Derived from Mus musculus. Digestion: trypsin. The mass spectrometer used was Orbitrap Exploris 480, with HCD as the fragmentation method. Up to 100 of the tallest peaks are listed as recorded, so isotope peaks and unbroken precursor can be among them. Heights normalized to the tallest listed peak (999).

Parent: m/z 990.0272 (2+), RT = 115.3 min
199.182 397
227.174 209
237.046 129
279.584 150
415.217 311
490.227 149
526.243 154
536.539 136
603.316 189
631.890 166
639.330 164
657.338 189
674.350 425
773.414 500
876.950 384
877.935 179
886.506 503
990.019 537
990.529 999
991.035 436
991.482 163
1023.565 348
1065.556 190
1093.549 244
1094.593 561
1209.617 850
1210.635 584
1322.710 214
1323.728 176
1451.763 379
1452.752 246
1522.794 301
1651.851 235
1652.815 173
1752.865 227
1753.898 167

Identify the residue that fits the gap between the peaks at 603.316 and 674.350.
The residue mass of alanine (A) is 71.037, which matches the gap of 71.034.

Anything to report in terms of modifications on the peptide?
No modifications to list.

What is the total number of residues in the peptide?
The peptide has 18 residues.

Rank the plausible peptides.
1. ILTEAEIDAHLVALAERD [0.99]

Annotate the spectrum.
a2 = 199.18, b2 = 227.17, internal LTEA = 415.22, y4 = 490.23, y5 = 603.32, b6-H2O = 639.33, b6 = 657.34, y6 = 674.35, y7 = 773.41, y16++ = 876.95, y8 = 886.51, y9 = 1023.57, a10 = 1065.56, b10 = 1093.55, y10 = 1094.59, y11 = 1209.62, y12 = 1322.71, y13 = 1451.76, y14 = 1522.79, y15 = 1651.85, y16 = 1752.87

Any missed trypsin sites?
The sequence shows 1: after R17.